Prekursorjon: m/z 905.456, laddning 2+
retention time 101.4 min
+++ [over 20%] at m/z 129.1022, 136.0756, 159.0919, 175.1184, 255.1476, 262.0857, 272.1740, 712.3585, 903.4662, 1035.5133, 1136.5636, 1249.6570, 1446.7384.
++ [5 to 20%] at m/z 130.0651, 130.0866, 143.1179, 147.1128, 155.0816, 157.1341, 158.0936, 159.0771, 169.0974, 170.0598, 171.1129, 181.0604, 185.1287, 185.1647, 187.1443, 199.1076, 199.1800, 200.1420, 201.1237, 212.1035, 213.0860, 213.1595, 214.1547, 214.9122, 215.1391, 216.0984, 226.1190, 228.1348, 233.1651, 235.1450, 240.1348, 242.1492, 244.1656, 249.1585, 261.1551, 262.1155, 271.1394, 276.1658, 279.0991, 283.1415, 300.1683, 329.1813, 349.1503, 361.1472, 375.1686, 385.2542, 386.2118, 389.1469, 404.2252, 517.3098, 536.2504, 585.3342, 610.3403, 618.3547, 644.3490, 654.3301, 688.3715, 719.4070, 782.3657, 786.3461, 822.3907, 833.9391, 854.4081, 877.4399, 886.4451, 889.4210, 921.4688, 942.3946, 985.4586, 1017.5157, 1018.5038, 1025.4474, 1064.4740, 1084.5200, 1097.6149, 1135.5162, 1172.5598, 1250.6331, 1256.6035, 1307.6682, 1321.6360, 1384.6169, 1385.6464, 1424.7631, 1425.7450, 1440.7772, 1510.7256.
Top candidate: WLGGM[+15.9949]LTNW[+15.9949]TTLQTR
Reliability: good, 90%
PTMs: oxidation on M5 and oxidation on W9
Theoretical neutral mass: 1808.8880 Da
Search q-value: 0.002
Source protein: Small ribosomal subunit protein uS2c (rps2, R9ZSE2)
Protein positions: 96-110
Measured neutral mass: 1808.897 Da
Stretches of unproven order: W1-L2, G3-M5
Fragment assignments: {"175.1184": "y1", "276.1658": "y2", "404.2252": "y3", "517.3098": "y4", "618.3547": "y5", "719.4070": "y6", "921.4688": "y7", "1035.5133": "y8", "1136.5636": "y9", "1249.6570": "y10", "1510.7256": "y13", "300.1683": "b2", "889.4210": "b8", "158.0936": "y1-NH3", "386.2118": "y3-H2O", "903.4662": "y7-H2O", "1017.5157": "y8-H2O", "1018.5038": "y8-NH3", "1446.7384": "y13-CH4SO", "272.1740": "a2", "228.1348": "internal-LGG", "262.0857": "internal-GGM[+15.9949]", "329.1813": "internal-LTN", "375.1686": "internal-LGGM[+15.9949]", "159.0919": "imm. W"}

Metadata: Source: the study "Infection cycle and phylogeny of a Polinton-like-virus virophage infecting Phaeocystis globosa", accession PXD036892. Viral lysates: SDS lysis, SDS-PAGE and in-gel trypsin digestion, 60 min gradient. Cells: SDS lysis, bead beating and sonication, S-Trap in-solution trypsin digestion, 120 min gradient. Nano-LC-MS/MS on Q Exactive Plus or HF, positive mode, data-dependent HCD. Experimental condition: method: Q Exactive HF. The proteins underwent trypsin digestion. Fragmentation = HCD.